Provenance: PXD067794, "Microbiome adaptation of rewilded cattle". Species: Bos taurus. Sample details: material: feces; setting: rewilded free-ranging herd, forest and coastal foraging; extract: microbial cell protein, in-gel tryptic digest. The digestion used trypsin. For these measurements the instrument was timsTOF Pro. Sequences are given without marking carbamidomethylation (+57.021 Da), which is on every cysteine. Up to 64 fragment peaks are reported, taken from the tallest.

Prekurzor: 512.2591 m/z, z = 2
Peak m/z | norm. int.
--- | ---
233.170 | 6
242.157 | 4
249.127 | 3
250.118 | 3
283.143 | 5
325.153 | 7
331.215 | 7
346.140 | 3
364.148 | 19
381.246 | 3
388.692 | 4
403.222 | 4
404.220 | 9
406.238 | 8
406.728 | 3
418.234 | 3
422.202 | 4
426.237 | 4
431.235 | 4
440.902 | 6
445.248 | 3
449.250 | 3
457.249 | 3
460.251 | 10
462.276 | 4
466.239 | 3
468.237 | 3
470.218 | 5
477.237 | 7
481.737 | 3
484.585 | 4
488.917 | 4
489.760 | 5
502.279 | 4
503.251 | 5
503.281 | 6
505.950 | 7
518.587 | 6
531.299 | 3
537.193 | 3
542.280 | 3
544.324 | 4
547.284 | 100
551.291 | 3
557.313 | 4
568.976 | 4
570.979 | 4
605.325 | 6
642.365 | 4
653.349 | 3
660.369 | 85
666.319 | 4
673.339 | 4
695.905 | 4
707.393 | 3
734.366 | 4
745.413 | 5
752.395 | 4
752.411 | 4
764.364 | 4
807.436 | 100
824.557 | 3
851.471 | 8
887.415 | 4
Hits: {"SEFLSEGVR": "almost certain, 99%"}
Formula: C44H70N12O16 | Calculated mass: 1022.5033 Da | Termini: one end was not made by the enzyme | Stretches of unproven order: S1-E2, G7-R9
Annotated peaks:
- 331.215: y3
- 346.140: b3-H2O
- 364.148: b3
- 404.220: y7^2
- 460.251: y4
- 477.237: b4
- 503.251: precursor-H2O^2
- 547.284: y5
- 642.365: y6-H2O
- 660.369: y6
- 807.436: y7